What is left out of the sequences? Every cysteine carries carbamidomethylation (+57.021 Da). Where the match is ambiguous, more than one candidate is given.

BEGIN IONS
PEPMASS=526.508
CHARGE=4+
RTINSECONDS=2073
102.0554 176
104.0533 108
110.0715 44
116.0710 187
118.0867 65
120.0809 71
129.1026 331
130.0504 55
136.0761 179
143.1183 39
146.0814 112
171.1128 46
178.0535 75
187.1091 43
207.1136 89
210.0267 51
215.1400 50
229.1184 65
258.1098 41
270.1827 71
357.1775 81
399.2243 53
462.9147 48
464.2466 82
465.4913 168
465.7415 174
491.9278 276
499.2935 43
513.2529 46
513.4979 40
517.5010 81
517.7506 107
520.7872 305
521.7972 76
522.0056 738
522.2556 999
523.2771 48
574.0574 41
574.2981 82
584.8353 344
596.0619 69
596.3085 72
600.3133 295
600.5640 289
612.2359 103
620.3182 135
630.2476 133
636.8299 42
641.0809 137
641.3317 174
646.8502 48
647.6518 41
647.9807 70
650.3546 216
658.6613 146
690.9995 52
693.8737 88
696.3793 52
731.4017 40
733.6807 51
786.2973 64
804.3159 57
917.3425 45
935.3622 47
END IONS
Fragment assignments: 464.2466 = y8^2, 520.7872 = y9^2, 584.8353 = y10^2, 650.3546 = y11^2, 693.8737 = y12^2, 462.9147 = y12^3, 491.9278 = y13^3, 620.3182 = y16^3, 465.4913 = y16^4, 658.6613 = y17^3, 630.2476 = b5, 804.3159 = b7, 935.3622 = b8, 612.2359 = b5-H2O, 786.2973 = b7-H2O, 917.3425 = b8-H2O, 102.0554 = a1, 522.0056 = p-H2O^4, 522.2556 = p-NH3^4, 104.0533 = imm(M), 120.0809 = imm(F), 136.0761 = imm(Y), 465.7415 = y16^4 13C
Top candidate: EDNRDSSMKLSFRARAYG [0.99]
Modified residues: none; Formula: C87H139N29O30S; Share of listed intensity explained: 57%; Cleavages seen: 8 of 17; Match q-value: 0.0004; From protein: Chromogranin-A (CHGA, P10645); Order not fixed by the main ion series: N3-D5, S11-G18

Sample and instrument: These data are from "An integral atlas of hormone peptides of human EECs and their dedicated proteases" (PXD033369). Species of origin: Homo sapiens. The sample: genotype: wild type. The peptides were measured without protease digestion. Instrument used: Orbitrap Exploris 480.